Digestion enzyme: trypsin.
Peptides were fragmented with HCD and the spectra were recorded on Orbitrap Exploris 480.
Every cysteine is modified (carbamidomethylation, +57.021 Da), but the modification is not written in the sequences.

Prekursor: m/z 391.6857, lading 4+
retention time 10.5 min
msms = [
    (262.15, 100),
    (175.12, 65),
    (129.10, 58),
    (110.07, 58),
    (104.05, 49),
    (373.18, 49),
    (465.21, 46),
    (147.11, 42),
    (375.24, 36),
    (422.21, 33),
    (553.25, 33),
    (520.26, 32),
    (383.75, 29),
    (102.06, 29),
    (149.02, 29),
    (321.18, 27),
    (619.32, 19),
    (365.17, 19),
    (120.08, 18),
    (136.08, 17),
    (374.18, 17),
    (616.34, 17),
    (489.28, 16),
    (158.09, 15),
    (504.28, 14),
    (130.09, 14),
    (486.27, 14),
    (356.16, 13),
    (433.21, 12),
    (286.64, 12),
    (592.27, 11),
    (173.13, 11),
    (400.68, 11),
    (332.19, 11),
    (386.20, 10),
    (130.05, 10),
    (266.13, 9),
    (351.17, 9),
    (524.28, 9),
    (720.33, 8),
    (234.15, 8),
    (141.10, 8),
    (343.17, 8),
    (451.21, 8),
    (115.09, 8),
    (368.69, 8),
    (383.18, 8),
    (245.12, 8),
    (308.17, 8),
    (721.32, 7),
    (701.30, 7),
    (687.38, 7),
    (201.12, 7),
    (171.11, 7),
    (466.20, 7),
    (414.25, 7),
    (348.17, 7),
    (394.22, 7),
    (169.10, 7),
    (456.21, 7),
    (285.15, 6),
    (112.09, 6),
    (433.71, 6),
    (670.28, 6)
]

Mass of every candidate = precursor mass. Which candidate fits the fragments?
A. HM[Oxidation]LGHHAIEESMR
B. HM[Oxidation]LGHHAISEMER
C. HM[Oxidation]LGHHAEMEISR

C: HM[Oxidation]LGHHAEMEISR.

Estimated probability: 98%
Explained peaks:
262.15: y2
175.12: y1
110.07: imm. H
104.05: imm. M
465.21: b8^2
375.24: y3
102.06: imm. E
365.17: b6^2
158.09: y1-17
504.28: y4
486.27: y4-18
592.27: b5
400.68: b7^2
245.12: y2-17
308.17: int. LGH
456.21: b8-18^2
112.09: imm. R-17